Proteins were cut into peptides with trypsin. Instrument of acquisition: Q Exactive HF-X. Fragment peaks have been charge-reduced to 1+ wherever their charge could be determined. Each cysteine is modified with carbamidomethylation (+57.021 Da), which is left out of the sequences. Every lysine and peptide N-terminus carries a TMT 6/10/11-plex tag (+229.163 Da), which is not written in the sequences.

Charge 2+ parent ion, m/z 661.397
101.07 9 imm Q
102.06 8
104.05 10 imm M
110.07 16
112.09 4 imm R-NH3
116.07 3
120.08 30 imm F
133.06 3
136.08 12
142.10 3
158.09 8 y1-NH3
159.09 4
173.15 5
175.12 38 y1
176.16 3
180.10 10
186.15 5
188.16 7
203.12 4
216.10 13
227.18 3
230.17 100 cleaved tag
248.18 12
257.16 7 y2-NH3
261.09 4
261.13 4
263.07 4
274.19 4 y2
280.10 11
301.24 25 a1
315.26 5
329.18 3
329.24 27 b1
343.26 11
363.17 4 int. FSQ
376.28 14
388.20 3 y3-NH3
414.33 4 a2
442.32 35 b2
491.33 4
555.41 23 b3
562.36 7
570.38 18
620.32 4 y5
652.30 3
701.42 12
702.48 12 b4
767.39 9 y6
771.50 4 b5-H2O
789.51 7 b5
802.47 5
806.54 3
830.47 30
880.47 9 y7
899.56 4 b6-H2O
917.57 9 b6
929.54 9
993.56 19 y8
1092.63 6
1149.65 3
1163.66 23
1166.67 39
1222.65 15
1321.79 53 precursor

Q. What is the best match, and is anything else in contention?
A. {"VLIFSQMVR": "99%"}

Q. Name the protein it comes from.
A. Chromodomain-helicase-DNA-binding protein 6 (CHD6, Q8TD26), residues 802 to 810; the same sequence is also encoded elsewhere (other genes: 5).